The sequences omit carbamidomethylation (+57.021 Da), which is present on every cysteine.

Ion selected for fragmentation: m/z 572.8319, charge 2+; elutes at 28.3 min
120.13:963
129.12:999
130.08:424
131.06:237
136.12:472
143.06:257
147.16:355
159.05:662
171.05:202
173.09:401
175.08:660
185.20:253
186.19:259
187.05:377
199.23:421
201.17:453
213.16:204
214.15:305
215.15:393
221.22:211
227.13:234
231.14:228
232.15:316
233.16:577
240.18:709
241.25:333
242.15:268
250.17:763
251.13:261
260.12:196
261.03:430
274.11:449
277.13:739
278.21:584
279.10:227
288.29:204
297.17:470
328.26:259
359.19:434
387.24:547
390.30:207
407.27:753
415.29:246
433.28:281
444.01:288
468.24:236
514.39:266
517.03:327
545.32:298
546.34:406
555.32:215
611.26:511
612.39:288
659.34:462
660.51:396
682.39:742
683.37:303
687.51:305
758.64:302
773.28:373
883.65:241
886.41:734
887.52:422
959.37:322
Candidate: SADIVLIGTQK (90%)
Chemical formula: C50H89N13O17
Precursor error: -0.6 ppm
Cleavages seen: 7 of 10
Source protein: Ribose-5-phosphate isomerase A (rpiA, P57489)
Protein positions: 202-212
Precursor neutral mass: 1143.649 Da
Order taken from the database: S1-A2, G8-Q10
Ion assignments: y1-H2O 129.12, y1 147.16, b2 159.05, b3 274.11, b4 387.24, y4-H2O 415.29, y4 433.28, b5-H2O 468.24, y5 546.34, y6 659.34, y7 758.64

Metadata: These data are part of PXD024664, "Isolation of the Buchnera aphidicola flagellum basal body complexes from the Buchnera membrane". The sample under study is from Buchnera aphidicola str. APS (Acyrthosiphon pisum). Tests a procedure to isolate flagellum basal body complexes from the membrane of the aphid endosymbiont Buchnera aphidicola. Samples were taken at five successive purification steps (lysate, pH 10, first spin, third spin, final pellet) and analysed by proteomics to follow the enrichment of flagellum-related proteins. Experimental condition: strain: APS (symbiont of Acyrthosiphon pisum); material: Buchnera cells isolated from pea aphids; host: Acyrthosiphon pisum line LSR1, 4th instar. Protein digestion was performed with trypsin. Data acquired on Orbitrap Fusion. Fragment tolerance: 0.5 m/z.